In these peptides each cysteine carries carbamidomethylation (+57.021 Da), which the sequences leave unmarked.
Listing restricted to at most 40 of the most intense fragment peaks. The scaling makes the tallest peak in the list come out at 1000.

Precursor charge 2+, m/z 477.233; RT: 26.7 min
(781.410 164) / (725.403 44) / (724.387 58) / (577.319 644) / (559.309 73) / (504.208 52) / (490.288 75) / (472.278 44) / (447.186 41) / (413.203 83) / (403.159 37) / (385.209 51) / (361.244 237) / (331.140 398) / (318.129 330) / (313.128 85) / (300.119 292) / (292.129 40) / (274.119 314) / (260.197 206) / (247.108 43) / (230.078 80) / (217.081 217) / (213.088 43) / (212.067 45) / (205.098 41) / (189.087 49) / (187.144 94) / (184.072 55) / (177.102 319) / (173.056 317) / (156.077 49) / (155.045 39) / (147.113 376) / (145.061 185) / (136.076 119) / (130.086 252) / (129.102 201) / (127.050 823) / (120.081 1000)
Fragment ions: 147.113 is y1 +K, 260.197 is y2 +I, 361.244 is y3 +T, 490.288 is y4 +E, 577.319 is y5 +S, 724.387 is y6 +F, 781.410 is y7 +G, 173.056 is b2 +GD, 230.078 is b3 +G, 129.102 is y1-H2O, 130.086 is y1-NH3, 472.278 is y4-H2O, 559.309 is y5-H2O, 155.045 is b2-H2O, 212.067 is b3-H2O, 145.061 is a2, 177.102 is internal-GF-CO, 189.087 is internal-SE-CO, 205.098 is internal-GF, 217.081 is internal-SE, 274.119 is internal-GFS-H2O, 292.129 is internal-GFS, 300.119 is internal-SET-H2O, 318.129 is internal-SET, 120.081 is imm. F
Peptide: GDGFSETIK
Probability correct: 0.99
Modified residues: none | Molecular formula: C41H64N10O16 | Explained intensity: 74% | Bonds covered: 7 of 8 | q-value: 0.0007 | Source protein: Uncharacterized protein (PROFUN_08292, A0A2P6NK07) | Position in protein: 52-60 | Taxon: Planoprotostelium fungivorum | Measured neutral mass: 952.451 Da | Order not fixed by the main ion series: G1-D2

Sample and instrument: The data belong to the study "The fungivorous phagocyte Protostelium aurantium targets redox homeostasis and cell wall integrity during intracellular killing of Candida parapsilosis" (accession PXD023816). The study covers Lodderomyces parapsilosis and Planoprotostelium fungivorum. The sample: material: amoeba trophozoite cytoplasmic granules; medium: 2 mM phosphate buffer with Candida parapsilosis as food; extract: 2% acetic acid extract of membrane pellet, 10 kDa concentrated. Proteins were proteolysed with trypsin. Instrument used: Q Exactive HF.